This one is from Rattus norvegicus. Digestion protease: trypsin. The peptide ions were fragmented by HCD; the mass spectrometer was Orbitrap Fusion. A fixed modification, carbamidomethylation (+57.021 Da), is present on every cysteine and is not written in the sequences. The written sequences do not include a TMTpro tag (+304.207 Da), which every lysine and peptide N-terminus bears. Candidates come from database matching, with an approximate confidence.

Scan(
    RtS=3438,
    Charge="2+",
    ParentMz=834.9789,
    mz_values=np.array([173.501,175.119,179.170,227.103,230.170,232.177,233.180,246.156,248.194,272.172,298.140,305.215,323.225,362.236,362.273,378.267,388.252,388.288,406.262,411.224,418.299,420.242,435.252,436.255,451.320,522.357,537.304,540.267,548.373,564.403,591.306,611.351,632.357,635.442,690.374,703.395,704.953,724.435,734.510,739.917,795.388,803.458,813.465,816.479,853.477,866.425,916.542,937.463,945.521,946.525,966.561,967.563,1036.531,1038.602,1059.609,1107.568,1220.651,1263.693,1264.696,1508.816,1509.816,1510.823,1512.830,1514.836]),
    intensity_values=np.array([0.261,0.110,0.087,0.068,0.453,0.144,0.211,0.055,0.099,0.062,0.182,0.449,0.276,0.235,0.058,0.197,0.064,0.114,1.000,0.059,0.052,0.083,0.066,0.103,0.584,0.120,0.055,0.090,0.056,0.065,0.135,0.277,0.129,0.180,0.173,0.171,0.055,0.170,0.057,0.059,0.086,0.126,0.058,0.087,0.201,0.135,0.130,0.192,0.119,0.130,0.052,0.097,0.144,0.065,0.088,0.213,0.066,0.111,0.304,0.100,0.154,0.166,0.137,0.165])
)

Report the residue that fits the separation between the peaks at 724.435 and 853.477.
The spacing comes out at 129.042. That corresponds to glutamate (E), residue mass 129.043.

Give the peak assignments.
451.32 y1+ +K, 611.35 y2+ +C, 724.44 y3+ +L, 853.48 y4+ +E, 966.56 y5+ +I, 1263.69 y8+ +PEA, 406.26 b1+ +T, 632.36 b3+ +PE, 703.40 b4+ +A, 816.48 b5+ +I, 945.52 b6+ +E, 378.27 a1+, 298.14 internal PEA, 411.22 internal PEAI, 540.27 internal PEAIE, 305.22 whole tag, 946.53 b6+ isotope

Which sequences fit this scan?
TPEAIELCK
Certainty: 99%
Other candidates: none

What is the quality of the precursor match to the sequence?
The mass error is +1.1 ppm, as the calculated m/z is 834.9779.

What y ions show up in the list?
y1, y2, y3, y4, y5 and y8.

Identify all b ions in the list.
b1, b3, b4, b5 and b6.

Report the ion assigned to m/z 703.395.
The peak at m/z 703.395 belongs to b4+, i.e. the first 4 residues (TPEA), charge 1+.